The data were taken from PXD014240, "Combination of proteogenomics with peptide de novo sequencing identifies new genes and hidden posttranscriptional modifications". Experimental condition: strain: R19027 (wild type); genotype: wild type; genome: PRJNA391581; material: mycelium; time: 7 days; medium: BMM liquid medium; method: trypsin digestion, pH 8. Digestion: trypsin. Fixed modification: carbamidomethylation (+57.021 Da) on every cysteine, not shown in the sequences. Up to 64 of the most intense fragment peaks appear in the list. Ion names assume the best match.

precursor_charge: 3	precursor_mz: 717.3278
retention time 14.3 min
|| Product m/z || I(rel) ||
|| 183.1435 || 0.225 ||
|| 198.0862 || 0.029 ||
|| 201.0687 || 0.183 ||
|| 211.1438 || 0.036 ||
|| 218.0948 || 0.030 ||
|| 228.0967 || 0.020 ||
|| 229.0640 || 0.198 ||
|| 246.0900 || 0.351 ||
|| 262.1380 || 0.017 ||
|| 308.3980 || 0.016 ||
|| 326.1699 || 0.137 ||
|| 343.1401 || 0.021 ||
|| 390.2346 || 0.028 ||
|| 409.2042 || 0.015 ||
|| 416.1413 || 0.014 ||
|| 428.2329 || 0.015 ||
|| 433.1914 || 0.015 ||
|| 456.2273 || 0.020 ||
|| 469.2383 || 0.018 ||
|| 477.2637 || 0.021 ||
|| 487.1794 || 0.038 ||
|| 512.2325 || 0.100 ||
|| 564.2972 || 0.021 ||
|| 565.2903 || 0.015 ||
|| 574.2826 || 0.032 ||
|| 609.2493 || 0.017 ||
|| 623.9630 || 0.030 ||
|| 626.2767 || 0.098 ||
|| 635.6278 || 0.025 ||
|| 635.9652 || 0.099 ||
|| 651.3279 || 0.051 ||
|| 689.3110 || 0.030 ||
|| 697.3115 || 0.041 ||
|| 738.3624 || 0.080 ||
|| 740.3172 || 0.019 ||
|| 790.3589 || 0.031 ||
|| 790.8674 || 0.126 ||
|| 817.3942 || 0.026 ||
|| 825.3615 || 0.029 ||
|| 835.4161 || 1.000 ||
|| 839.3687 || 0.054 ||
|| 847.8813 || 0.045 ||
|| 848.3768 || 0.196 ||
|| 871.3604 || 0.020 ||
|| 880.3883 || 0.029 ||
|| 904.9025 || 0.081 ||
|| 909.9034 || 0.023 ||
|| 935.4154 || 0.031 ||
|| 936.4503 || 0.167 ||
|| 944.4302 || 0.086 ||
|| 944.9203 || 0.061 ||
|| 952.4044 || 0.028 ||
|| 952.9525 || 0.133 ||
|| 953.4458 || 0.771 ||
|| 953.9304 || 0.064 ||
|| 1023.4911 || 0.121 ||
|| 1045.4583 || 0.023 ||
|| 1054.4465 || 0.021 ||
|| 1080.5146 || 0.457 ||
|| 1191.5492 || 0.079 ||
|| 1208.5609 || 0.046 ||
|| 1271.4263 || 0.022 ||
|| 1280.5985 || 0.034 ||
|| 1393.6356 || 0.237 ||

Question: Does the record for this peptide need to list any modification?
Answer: Modifications to report: none.

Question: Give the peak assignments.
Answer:
internal PI 211.1438
a2 218.0948
b2-NH3 229.0640
b2 246.0900
y2 262.1380
y6++ 326.1699
b3 343.1401
y3 390.2346
y8-H2O++ 409.2042
internal DGEN 416.1413
a4 428.2329
b4 456.2273
y4 477.2637
internal PIDGE 512.2325
y5 564.2972
internal PSSSSK 574.2826
internal PIDGEN 626.2767
y19+++ 635.6278
y6 651.3279
y7 738.3624
y16++ 790.3589
y8-H2O 817.3942
y8 835.4161
y17-NH3++ 839.3687
y17++ 847.8813
b8 871.3604
y9 936.4503
y19-NH3++ 944.4302
b19++ 944.9203
y19++ 952.9525
y10 1023.4911
y11 1080.5146
y12-NH3 1191.5492
y12 1208.5609
y14 1393.6356

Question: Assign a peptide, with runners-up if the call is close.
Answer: MNPIDGENAQGSTPSSSSKDK
Match confidence: 99%
Alternative assignments: none found